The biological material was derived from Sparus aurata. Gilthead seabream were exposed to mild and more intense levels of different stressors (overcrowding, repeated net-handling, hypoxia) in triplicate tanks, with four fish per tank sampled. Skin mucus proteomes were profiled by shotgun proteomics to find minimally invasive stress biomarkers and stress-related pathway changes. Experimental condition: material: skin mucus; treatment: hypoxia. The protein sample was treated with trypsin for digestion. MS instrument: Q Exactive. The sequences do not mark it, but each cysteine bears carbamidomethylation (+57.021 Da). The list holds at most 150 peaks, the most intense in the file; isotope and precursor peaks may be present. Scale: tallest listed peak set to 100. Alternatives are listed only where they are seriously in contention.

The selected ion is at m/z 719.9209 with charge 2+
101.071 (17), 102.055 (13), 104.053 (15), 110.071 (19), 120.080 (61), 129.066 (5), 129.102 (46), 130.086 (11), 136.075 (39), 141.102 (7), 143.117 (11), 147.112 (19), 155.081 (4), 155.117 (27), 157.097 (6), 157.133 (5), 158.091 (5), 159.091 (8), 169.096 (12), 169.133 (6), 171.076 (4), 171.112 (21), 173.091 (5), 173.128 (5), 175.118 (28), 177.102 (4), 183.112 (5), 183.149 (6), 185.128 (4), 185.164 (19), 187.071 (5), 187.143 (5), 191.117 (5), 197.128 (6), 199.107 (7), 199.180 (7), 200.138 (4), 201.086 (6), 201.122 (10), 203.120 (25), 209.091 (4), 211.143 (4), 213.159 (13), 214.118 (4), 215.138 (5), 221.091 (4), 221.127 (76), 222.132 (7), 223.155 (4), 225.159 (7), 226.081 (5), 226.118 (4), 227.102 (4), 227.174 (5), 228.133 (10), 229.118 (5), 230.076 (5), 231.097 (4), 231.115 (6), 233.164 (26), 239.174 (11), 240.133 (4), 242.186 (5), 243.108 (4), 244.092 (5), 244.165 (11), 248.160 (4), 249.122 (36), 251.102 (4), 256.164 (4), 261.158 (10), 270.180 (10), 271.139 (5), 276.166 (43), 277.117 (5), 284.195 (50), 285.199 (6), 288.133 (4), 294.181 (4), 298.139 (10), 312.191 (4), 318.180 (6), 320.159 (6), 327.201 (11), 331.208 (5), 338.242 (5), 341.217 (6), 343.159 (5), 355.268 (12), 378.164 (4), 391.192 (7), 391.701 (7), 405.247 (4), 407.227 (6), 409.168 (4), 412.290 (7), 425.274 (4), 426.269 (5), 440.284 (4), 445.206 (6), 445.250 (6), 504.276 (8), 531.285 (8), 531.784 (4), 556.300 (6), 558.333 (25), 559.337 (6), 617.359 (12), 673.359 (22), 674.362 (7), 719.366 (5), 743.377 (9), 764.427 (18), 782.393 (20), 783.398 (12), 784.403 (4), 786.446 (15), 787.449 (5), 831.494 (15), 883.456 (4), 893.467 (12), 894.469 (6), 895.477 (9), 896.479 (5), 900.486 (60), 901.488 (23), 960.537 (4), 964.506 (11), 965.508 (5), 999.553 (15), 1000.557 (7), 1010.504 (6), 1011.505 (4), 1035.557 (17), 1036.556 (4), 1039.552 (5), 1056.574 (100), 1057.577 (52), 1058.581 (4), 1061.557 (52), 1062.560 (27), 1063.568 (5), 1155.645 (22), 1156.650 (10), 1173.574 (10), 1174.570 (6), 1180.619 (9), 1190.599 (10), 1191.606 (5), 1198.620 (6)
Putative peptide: LGLVGVNLDLNGVR
Certainty: confident, 99%
Modified residues: none; Elemental formula: C63H111N19O19; Precursor error: -2.2 ppm; Intensity explained: 31%; Bonds covered: 11 of 13; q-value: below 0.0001; Species: Sparus aurata; Precursor neutral mass: 1437.827 Da
Peaks accounted for: 175.118 (y(1)); 331.208 (y(3)); 445.250 (y(4)); 558.333 (y(5)); 673.359 (y(6)); 786.446 (y(7)); 900.486 (y(8)); 999.553 (y(9)); 1056.574 (y(10)); 1155.645 (y(11)); 171.112 (b(2)); 284.195 (b(3)); 440.284 (b(5)); 158.091 (y(1)-NH3); 883.456 (y(8)-NH3); 1039.552 (y(10)-NH3); 143.117 (a(2)); 412.290 (a(5)); 256.164 (internal-VGV); 270.180 (internal-GLV); 271.139 (internal-GVN); 327.201 (internal-VNL); 343.159 (internal-NLD); 285.199 (b(3) 13C); 559.337 (y(5) 13C); 674.362 (y(6) 13C); 787.449 (y(7) 13C); 901.488 (y(8) 13C); 1000.557 (y(9) 13C); 1057.577 (y(10) 13C); 1058.581 (y(10) 13C2); 1156.650 (y(11) 13C)